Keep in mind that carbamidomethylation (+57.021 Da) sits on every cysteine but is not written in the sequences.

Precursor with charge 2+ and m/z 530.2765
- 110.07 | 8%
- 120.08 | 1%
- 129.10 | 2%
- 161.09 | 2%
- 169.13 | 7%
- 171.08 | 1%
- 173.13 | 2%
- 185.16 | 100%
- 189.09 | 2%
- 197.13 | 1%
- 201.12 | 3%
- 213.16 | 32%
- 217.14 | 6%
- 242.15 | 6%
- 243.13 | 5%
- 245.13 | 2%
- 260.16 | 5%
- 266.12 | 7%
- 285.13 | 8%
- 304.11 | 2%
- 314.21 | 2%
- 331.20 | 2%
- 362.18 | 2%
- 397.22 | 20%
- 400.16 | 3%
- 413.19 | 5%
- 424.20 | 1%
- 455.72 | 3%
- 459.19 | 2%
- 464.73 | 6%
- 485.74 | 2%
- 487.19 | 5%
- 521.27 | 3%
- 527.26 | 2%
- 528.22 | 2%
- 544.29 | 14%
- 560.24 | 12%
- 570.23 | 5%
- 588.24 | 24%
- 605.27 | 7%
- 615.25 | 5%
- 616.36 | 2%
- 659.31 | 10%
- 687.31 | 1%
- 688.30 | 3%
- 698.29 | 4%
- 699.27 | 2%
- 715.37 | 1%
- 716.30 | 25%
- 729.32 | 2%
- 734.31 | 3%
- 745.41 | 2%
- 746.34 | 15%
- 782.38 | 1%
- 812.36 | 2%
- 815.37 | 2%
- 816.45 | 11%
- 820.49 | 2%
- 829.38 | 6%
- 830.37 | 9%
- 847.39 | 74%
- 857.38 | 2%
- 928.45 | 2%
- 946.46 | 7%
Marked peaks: 260.16 (y2) | 397.22 (y3) | 544.29 (y4) | 659.31 (y5) | 746.34 (y6) | 847.39 (y7) | 424.20 (y7++) | 946.46 (y8) | 213.16 (b2) | 314.21 (b3) | 928.45 (b8) | 464.73 (b8++) | 242.15 (y2-H2O) | 243.13 (y2-NH3) | 527.26 (y4-NH3) | 729.32 (y6-NH3) | 829.38 (y7-H2O) | 830.37 (y7-NH3) | 782.38 (b7-H2O) | 455.72 (b8-H2O++) | 185.16 (a2) | 521.27 (p-H2O++) | 161.09 (int TS-CO) | 171.08 (int TS-H2O) | 173.13 (int VT-CO) | 189.09 (int TS) | 201.12 (int VT) | 266.12 (int HQ) | 285.13 (int FH) | 304.11 (int TSD) | 400.16 (int DFH) | 413.19 (int FHQ) | 487.19 (int SDFH) | 528.22 (int DFHQ) | 110.07 (imm. H) | 120.08 (imm. F)
Sequence: LVTSDFHQL - 99%
Elemental formula: C48H74N12O15
Calculated monoisotopic mass: 1058.5397 Da
Intensity explained: 73%
Neutral mass: 1058.538 Da

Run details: Species of origin: Homo sapiens. The experiment used HCD for fragmentation.